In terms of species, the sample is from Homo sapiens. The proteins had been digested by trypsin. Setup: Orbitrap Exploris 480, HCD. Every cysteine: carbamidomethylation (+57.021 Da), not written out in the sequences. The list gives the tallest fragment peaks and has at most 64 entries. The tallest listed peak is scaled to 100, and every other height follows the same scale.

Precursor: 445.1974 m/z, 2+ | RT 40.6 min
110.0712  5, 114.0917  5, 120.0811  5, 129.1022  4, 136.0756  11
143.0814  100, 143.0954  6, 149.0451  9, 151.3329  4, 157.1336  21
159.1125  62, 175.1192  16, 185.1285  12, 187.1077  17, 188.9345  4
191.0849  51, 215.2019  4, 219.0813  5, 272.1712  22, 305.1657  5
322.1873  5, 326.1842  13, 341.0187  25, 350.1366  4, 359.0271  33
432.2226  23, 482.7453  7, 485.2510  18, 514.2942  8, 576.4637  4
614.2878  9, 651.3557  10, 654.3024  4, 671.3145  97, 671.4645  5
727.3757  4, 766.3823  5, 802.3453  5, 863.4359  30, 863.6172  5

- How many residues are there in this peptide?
  The peptide is 7 residues long.

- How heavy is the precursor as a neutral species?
  Neutral mass: 888.380 Da; formula: (m/z − 1.00728) × 2.

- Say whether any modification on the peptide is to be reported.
  The answer is no.

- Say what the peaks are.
  175.1192 is y1 +R | 322.1873 is y2 +F | 485.2510 is y3 +Y | 614.2878 is y4 +E | 671.3145 is y5 +G | 219.0813 is b2 +SM | 191.0849 is a2 | 350.1366 is internal GEY | 120.0811 is Imm-F | 136.0756 is Imm-Y

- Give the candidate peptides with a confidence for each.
  SMGEYFR
Match confidence: confident

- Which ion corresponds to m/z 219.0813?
  At m/z 219.0813: b2, corresponding to the first 2 residues (SM), charge 1+.